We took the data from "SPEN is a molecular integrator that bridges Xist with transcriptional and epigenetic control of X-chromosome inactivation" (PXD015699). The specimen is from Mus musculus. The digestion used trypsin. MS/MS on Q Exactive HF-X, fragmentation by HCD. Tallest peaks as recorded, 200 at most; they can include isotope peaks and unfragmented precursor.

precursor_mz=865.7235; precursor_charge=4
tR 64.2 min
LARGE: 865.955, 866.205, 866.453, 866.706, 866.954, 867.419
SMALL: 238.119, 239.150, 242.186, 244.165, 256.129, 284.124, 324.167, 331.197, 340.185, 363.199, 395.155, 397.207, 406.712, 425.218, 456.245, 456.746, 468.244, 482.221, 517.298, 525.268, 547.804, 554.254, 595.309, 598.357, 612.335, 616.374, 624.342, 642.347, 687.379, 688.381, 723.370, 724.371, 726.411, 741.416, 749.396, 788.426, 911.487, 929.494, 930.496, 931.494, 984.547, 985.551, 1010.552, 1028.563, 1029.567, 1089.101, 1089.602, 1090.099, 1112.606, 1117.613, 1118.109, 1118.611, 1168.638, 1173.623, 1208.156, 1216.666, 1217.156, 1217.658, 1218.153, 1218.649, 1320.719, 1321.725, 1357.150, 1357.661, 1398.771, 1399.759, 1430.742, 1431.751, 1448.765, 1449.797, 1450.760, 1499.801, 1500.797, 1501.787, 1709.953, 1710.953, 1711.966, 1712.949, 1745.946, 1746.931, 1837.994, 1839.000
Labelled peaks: 238.12 -> internal PTG-H2O, 256.13 -> internal PTG, 284.12 -> internal GPE, 340.19 -> internal PEL, 363.20 -> y(3), 397.21 -> internal GPEL, 406.71 -> b(8)-H2O²⁺, 456.25 -> b(9)-H2O²⁺, 456.75 -> b(9)-H2O²⁺ M+1, 468.24 -> internal PELQ, 517.30 -> b(5), 547.80 -> y(10)-H2O²⁺, 595.31 -> internal PTGPEL, 598.36 -> internal PLTSAK, 612.34 -> y(11)-NH3²⁺, 642.35 -> b(13)²⁺, 687.38 -> y(6), 688.38 -> y(6) M+1, 788.43 -> y(7), 911.49 -> b(9)-H2O, 929.49 -> b(9), 930.50 -> b(9) M+1, 931.49 -> b(9) M+2, 984.55 -> y(9), 985.55 -> y(9) M+1, 1010.55 -> b(10)-H2O, 1028.56 -> b(10), 1029.57 -> b(10) M+1, 1089.10 -> y(20)²⁺, 1089.60 -> y(20)²⁺ M+1, 1090.10 -> y(20)²⁺ M+2, 1112.61 -> y(10), 1117.61 -> y(21)²⁺, 1118.11 -> y(21)²⁺ M+1, 1118.61 -> y(21)²⁺ M+2, 1208.16 -> y(23)-NH3²⁺, 1216.67 -> y(23)²⁺, 1398.77 -> y(13), 1709.95 -> y(16), 1710.95 -> y(16) M+1, 1711.97 -> y(16) M+2
Possible peptides: {"SSIKTPESVVPTGPELQPLTSAKQPVTPNLTSR": "probable, 90%"}
Modified residues: none | Elemental formula: C151H255N41O51 | Precursor error: +0.8 ppm | Share of listed intensity explained: 20% | Backbone bonds with an ion: 12 of 32 | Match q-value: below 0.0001 | Protein: Mediator of DNA damage checkpoint protein 1 (Mdc1, Q5PSV9) | Location: 1208-1240 | Taxon: Mus musculus | Observed mass: 3458.865 Da